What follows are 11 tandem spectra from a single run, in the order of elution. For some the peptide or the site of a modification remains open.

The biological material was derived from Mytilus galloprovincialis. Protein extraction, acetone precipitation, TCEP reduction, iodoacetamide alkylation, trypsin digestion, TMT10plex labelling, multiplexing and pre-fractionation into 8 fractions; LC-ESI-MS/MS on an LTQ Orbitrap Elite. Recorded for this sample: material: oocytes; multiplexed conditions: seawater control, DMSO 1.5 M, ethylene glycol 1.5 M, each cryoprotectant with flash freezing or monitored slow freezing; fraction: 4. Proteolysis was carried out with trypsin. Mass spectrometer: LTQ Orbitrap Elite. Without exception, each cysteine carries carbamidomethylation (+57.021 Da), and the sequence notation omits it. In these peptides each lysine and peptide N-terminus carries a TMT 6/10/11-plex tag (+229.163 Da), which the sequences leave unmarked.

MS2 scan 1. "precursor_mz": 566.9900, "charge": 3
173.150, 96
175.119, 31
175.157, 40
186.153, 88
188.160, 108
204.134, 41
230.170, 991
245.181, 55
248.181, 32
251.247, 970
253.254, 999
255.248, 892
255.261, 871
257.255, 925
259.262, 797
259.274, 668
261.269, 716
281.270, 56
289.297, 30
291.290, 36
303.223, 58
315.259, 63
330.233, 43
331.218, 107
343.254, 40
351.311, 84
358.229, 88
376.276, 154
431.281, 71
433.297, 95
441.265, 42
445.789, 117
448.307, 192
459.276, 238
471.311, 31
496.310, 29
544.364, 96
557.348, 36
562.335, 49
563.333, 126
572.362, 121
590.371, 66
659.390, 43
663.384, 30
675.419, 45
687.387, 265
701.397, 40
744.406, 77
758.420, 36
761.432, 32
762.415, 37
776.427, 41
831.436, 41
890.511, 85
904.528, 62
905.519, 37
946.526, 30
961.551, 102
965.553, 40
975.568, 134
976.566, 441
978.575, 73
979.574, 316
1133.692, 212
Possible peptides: no peptide assigned

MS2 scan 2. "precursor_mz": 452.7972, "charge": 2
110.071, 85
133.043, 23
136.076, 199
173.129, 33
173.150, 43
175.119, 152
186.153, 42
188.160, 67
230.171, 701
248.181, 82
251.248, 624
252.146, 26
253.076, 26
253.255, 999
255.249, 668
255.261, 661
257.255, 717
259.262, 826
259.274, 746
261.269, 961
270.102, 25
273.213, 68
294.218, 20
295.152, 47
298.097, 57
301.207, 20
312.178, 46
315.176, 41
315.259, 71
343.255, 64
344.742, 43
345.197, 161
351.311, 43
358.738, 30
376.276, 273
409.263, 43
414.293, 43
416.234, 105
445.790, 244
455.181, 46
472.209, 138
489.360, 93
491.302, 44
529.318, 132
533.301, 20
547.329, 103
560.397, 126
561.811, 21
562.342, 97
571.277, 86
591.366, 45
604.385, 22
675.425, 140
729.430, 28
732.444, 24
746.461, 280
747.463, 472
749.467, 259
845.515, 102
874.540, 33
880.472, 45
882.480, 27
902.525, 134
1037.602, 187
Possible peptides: unidentified

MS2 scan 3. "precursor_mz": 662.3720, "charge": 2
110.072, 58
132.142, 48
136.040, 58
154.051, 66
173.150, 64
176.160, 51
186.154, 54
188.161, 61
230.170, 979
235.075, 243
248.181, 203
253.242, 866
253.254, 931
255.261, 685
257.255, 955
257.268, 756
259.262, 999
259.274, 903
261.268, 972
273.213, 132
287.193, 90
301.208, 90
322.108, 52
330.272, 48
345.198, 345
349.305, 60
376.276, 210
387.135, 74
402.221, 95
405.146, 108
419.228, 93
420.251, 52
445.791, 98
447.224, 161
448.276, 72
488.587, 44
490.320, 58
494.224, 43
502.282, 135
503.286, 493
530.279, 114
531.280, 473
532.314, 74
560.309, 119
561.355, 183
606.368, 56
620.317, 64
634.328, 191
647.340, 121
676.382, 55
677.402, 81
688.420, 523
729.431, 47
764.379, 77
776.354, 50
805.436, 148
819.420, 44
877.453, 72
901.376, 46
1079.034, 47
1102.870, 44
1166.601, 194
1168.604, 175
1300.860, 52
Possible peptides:
#1 GCLSATEK [good, 90%]
Precursor error: +1.9 ppm | Bonds covered: 7 of 7 | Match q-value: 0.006
Matched peaks:
110.072, 58 none
132.142, 48 none
136.040, 58 none
154.051, 66 none
173.150, 64 none
176.160, 51 none
186.154, 54 none
188.161, 61 none
230.170, 979 intact tag
235.075, 243 none
248.181, 203 none
253.242, 866 none
253.254, 931 none
255.261, 685 none
257.255, 955 none
257.268, 756 none
259.262, 999 none
259.274, 903 none
261.268, 972 none
273.213, 132 none
287.193, 90 b(1)
301.208, 90 none
322.108, 52 none
330.272, 48 none
345.198, 345 none
349.305, 60 none
376.276, 210 y(1)
387.135, 74 none
402.221, 95 none
405.146, 108 none
419.228, 93 a(2)
420.251, 52 none
445.791, 98 none
447.224, 161 b(2)
448.276, 72 none
488.587, 44 none
490.320, 58 none
494.224, 43 none
502.282, 135 none
503.286, 493 none
530.279, 114 none
531.280, 473 none
532.314, 74 a(3)
560.309, 119 b(3)
561.355, 183 none
606.368, 56 y(3)
620.317, 64 none
634.328, 191 none
647.340, 121 b(4)
676.382, 55 none
677.402, 81 y(4)
688.420, 523 none
729.431, 47 none
764.379, 77 none
776.354, 50 none
805.436, 148 none
819.420, 44 b(6)
877.453, 72 none
901.376, 46 none
1079.034, 47 none
1102.870, 44 none
1166.601, 194 none
1168.604, 175 none
1300.860, 52 none

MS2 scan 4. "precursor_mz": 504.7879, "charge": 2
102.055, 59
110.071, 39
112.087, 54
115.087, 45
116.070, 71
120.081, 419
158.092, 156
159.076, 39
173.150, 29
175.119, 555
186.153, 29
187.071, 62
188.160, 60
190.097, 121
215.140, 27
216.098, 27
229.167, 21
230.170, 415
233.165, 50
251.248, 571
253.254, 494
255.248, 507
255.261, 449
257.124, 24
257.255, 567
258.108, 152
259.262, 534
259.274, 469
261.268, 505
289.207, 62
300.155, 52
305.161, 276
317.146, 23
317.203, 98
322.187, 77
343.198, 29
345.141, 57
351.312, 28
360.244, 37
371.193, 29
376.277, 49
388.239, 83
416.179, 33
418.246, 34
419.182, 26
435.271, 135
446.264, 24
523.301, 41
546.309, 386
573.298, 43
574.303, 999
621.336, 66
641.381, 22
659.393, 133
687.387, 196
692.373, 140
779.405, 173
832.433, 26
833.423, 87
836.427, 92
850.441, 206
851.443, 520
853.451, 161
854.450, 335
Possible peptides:
#1 SAGEIFR [tentative, 60%]
Matched peaks:
102.055, 59 imm. E
110.071, 39 none
112.087, 54 imm. R-NH3
115.087, 45 none
116.070, 71 none
120.081, 419 imm. F
158.092, 156 y(1)-NH3
159.076, 39 none
173.150, 29 none
175.119, 555 y(1)
186.153, 29 none
187.071, 62 none
188.160, 60 none
190.097, 121 none
215.140, 27 none
216.098, 27 none
229.167, 21 none
230.170, 415 intact tag
233.165, 50 none
251.248, 571 none
253.254, 494 none
255.248, 507 none
255.261, 449 none
257.124, 24 none
257.255, 567 none
258.108, 152 AGE internal
259.262, 534 none
259.274, 469 none
261.268, 505 none
289.207, 62 a(1)
300.155, 52 GEI internal
305.161, 276 y(2)-NH3
317.146, 23 none
317.203, 98 b(1)
322.187, 77 y(2)
343.198, 29 none
345.141, 57 none
351.312, 28 none
360.244, 37 a(2)
371.193, 29 AGEI internal
376.277, 49 none
388.239, 83 b(2)
416.179, 33 none
418.246, 34 y(3)-NH3
419.182, 26 none
435.271, 135 y(3)
446.264, 24 none
523.301, 41 none
546.309, 386 y(4)-H2O
573.298, 43 none
574.303, 999 b(4)
621.336, 66 y(5)
641.381, 22 none
659.393, 133 a(5)
687.387, 196 b(5)
692.373, 140 y(6)
779.405, 173 none
832.433, 26 none
833.423, 87 none
836.427, 92 none
850.441, 206 none
851.443, 520 none
853.451, 161 none
854.450, 335 none

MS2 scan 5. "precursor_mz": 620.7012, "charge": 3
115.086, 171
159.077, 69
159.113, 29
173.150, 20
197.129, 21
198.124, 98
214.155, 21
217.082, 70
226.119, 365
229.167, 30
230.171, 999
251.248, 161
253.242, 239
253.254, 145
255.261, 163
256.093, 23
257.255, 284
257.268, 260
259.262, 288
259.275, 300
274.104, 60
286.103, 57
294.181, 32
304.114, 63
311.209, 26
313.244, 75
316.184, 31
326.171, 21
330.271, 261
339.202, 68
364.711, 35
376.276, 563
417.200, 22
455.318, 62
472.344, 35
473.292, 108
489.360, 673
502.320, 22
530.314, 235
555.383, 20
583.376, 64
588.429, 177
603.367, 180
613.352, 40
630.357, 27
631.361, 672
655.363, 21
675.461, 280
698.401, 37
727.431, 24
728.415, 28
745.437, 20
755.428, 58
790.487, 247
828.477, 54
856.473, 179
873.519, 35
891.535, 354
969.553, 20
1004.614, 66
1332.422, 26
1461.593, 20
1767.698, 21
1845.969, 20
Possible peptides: unidentified

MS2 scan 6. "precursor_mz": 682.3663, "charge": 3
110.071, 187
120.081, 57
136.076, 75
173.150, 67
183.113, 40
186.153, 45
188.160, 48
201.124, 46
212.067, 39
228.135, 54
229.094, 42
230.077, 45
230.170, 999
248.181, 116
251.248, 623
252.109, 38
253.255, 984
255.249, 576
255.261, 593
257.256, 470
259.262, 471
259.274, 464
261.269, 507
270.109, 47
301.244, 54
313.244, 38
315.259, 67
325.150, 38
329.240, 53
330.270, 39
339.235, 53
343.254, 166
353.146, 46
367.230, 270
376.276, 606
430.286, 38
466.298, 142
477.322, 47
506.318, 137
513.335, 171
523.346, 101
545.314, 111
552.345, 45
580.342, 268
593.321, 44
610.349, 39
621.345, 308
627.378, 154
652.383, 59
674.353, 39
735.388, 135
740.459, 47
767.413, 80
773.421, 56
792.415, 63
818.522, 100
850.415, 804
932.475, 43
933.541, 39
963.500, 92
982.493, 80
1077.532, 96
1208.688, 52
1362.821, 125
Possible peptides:
#1 LYDNDLNNNLNHK [firm, 99%]
Precursor error: +1.3 ppm | Bonds covered: 11 of 12 | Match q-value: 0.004
Matched peaks:
110.071, 187 imm. H
120.081, 57 none
136.076, 75 imm. Y
173.150, 67 none
183.113, 40 none
186.153, 45 none
188.160, 48 none
201.124, 46 none
212.067, 39 none
228.135, 54 none
229.094, 42 none
230.077, 45 none
230.170, 999 intact tag
248.181, 116 none
251.248, 623 none
252.109, 38 none
253.255, 984 none
255.249, 576 none
255.261, 593 none
257.256, 470 none
259.262, 471 none
259.274, 464 none
261.269, 507 none
270.109, 47 none
301.244, 54 none
313.244, 38 none
315.259, 67 a(1)
325.150, 38 none
329.240, 53 none
330.270, 39 none
339.235, 53 none
343.254, 166 b(1)
353.146, 46 none
367.230, 270 none
376.276, 606 y(1)
430.286, 38 none
466.298, 142 none
477.322, 47 none
506.318, 137 b(2)
513.335, 171 y(2)
523.346, 101 none
545.314, 111 none
552.345, 45 none
580.342, 268 none
593.321, 44 none
610.349, 39 y(3)-NH3
621.345, 308 b(3)
627.378, 154 y(3)
652.383, 59 none
674.353, 39 none
735.388, 135 b(4)
740.459, 47 y(4)
767.413, 80 none
773.421, 56 none
792.415, 63 none
818.522, 100 none
850.415, 804 b(5)
932.475, 43 none
933.541, 39 none
963.500, 92 b(6)
982.493, 80 none
1077.532, 96 b(7)
1208.688, 52 none
1362.821, 125 none

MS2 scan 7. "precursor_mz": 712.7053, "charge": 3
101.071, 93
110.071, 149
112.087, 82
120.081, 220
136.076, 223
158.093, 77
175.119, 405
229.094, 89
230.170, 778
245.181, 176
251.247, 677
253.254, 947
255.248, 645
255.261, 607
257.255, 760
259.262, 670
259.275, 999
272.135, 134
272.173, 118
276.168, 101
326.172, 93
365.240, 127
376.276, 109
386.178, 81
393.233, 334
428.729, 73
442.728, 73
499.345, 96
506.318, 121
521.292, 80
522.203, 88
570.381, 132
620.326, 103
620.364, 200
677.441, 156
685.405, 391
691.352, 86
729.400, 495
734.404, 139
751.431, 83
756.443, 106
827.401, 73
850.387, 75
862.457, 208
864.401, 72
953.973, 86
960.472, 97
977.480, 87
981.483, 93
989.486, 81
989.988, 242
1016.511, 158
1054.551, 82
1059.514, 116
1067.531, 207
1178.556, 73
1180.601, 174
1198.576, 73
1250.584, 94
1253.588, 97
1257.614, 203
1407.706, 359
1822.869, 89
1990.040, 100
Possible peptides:
#1 VGIADAQQFIEDNPHPR [good, 90%]
Precursor error: -1.0 ppm | Bonds covered: 9 of 16 | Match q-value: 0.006
Matched peaks:
101.071, 93 imm. Q
110.071, 149 imm. H
112.087, 82 imm. R-NH3
120.081, 220 imm. F
136.076, 223 none
158.093, 77 y(1)-NH3
175.119, 405 y(1)
229.094, 89 none
230.170, 778 intact tag
245.181, 176 none
251.247, 677 none
253.254, 947 none
255.248, 645 none
255.261, 607 none
257.255, 760 none
259.262, 670 none
259.275, 999 none
272.135, 134 none
272.173, 118 y(2)
276.168, 101 none
326.172, 93 none
365.240, 127 none
376.276, 109 none
386.178, 81 none
393.233, 334 none
428.729, 73 none
442.728, 73 none
499.345, 96 b(3)
506.318, 121 none
521.292, 80 none
522.203, 88 none
570.381, 132 b(4)
620.326, 103 y(5)
620.364, 200 none
677.441, 156 none
685.405, 391 b(5)
691.352, 86 none
729.400, 495 none
734.404, 139 none
751.431, 83 none
756.443, 106 b(6)
827.401, 73 none
850.387, 75 none
862.457, 208 none
864.401, 72 y(7)
953.973, 86 none
960.472, 97 none
977.480, 87 y(8)
981.483, 93 none
989.486, 81 none
989.988, 242 none
1016.511, 158 none
1054.551, 82 none
1059.514, 116 none
1067.531, 207 none
1178.556, 73 none
1180.601, 174 none
1198.576, 73 none
1250.584, 94 none
1253.588, 97 none
1257.614, 203 none
1407.706, 359 none
1822.869, 89 none
1990.040, 100 none

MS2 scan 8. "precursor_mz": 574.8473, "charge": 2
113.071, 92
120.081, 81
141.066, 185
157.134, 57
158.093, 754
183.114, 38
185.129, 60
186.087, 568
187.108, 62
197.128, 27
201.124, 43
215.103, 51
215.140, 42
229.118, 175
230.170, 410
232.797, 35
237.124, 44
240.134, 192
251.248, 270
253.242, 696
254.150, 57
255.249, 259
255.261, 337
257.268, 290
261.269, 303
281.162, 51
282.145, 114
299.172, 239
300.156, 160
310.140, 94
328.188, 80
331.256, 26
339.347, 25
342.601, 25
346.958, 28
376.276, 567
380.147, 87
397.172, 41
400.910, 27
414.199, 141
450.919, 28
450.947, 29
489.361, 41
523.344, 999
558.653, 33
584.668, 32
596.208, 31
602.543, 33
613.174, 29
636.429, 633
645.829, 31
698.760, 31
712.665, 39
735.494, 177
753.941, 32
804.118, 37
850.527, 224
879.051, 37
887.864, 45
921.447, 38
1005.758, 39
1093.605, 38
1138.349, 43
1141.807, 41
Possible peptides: no confident match

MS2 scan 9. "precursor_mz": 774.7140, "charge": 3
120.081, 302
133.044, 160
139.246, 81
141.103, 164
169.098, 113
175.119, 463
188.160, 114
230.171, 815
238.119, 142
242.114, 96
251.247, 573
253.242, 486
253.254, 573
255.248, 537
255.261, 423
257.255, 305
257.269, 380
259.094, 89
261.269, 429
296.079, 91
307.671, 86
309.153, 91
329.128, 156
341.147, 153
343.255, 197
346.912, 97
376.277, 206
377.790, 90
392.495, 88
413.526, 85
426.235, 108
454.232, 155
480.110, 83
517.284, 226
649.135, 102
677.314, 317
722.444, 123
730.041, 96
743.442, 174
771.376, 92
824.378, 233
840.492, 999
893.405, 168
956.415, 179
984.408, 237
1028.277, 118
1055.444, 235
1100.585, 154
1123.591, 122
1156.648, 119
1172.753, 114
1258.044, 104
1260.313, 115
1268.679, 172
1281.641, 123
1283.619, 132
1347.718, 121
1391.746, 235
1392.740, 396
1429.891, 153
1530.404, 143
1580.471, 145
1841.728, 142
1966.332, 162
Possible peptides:
#1 TGECFCAPACVPGGEIVLR [good, 90%]
Precursor error: +1.4 ppm | Bonds covered: 8 of 18 | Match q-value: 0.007
Matched peaks:
120.081, 302 imm. F
133.044, 160 imm. C(cam)
139.246, 81 none
141.103, 164 none
169.098, 113 none
175.119, 463 y(1)
188.160, 114 none
230.171, 815 intact tag
238.119, 142 none
242.114, 96 none
251.247, 573 none
253.242, 486 none
253.254, 573 none
255.248, 537 none
255.261, 423 none
257.255, 305 none
257.269, 380 none
259.094, 89 none
261.269, 429 none
296.079, 91 none
307.671, 86 none
309.153, 91 none
329.128, 156 CAP internal
341.147, 153 PGGE internal
343.255, 197 none
346.912, 97 none
376.277, 206 none
377.790, 90 none
392.495, 88 none
413.526, 85 none
426.235, 108 none
454.232, 155 PGGEI internal
480.110, 83 none
517.284, 226 b(3)
649.135, 102 none
677.314, 317 b(4)
722.444, 123 none
730.041, 96 none
743.442, 174 y(7)
771.376, 92 none
824.378, 233 b(5)
840.492, 999 y(8)
893.405, 168 none
956.415, 179 a(6)
984.408, 237 b(6)
1028.277, 118 none
1055.444, 235 b(7)
1100.585, 154 none
1123.591, 122 none
1156.648, 119 none
1172.753, 114 none
1258.044, 104 none
1260.313, 115 none
1268.679, 172 none
1281.641, 123 none
1283.619, 132 none
1347.718, 121 none
1391.746, 235 none
1392.740, 396 none
1429.891, 153 none
1530.404, 143 none
1580.471, 145 none
1841.728, 142 none
1966.332, 162 none

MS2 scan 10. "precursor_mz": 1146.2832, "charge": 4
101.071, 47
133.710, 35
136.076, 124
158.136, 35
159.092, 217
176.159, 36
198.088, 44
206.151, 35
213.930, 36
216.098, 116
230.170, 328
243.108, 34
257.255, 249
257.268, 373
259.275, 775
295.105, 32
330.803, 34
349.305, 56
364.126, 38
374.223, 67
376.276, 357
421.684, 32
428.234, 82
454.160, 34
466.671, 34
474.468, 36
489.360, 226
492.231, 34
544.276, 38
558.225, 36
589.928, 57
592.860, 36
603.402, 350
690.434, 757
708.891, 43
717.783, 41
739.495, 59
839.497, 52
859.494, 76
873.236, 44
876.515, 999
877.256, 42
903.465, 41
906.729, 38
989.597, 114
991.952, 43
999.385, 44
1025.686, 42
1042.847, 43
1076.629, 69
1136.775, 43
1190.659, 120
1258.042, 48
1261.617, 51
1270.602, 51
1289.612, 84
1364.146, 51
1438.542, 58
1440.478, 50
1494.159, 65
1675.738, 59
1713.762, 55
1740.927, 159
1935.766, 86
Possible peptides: no reliable match

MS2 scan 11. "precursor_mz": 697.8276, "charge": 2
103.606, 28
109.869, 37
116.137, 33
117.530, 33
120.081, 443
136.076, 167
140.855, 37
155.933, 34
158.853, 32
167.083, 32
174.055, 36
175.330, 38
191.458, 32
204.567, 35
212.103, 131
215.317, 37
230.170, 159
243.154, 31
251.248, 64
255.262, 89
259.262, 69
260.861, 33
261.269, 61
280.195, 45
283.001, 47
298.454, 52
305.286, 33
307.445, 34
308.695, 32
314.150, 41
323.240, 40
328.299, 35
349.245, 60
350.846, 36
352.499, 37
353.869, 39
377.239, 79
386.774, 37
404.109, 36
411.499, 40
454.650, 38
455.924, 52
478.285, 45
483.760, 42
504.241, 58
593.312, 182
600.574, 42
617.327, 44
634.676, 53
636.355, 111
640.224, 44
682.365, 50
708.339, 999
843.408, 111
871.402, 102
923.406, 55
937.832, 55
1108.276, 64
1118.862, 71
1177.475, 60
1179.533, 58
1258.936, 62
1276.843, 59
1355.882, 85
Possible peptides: not identified